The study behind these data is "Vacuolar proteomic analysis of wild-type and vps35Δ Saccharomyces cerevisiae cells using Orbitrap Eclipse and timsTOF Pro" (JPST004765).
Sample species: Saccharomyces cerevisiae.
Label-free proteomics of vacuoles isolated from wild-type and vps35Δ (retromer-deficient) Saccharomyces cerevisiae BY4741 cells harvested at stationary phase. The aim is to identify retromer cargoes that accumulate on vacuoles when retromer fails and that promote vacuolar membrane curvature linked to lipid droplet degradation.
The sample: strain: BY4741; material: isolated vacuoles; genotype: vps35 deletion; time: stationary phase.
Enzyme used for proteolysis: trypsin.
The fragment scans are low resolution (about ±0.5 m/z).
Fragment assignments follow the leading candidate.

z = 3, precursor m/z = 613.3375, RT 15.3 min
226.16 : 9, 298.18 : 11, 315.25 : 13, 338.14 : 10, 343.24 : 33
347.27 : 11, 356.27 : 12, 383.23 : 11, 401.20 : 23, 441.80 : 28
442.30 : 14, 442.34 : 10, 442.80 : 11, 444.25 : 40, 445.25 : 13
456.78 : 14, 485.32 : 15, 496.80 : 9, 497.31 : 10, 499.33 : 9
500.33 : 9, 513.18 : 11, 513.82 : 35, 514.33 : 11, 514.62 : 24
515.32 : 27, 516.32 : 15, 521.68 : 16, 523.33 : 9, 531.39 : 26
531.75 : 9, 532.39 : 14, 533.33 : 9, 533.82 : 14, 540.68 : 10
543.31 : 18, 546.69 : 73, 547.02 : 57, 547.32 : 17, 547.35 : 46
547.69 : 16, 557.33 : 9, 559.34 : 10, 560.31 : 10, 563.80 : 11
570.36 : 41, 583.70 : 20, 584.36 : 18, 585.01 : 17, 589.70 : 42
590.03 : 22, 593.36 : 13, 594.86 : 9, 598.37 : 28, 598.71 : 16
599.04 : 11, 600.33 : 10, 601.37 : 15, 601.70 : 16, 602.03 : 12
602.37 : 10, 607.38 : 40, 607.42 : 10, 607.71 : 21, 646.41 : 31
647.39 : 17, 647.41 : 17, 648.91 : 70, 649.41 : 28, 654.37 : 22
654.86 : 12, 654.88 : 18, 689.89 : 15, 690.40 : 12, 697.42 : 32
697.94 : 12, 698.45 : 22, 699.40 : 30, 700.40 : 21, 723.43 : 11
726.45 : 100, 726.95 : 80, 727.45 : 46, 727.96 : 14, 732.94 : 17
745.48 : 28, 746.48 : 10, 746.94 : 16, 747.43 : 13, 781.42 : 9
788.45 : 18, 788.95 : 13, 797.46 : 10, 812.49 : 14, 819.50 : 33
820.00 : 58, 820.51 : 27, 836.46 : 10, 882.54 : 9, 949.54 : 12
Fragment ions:
  343.24 y10 3+
  347.27 y3
  444.25 b4
  445.25 b4 iso1
  485.32 y9 2+
  513.82 y10 2+
  531.39 y5
  543.31 b5
  547.35 b11 2+
  570.36 y11 2+
  589.70 y17 3+
  600.33 b6
  607.38 parent-H2O 3+
  646.41 y6
  647.39 y6 iso1
  654.37 b13 2+
  689.89 b14 2+
  697.94 y14 2+
  699.40 b7
  726.45 y15 2+
  745.48 y7
  812.49 b8
  819.50 y16 2+
  882.54 y8
Candidate peptides:
- AEK[Carboxymethyl]GVGVIGSHVDALTVK, probability 0.75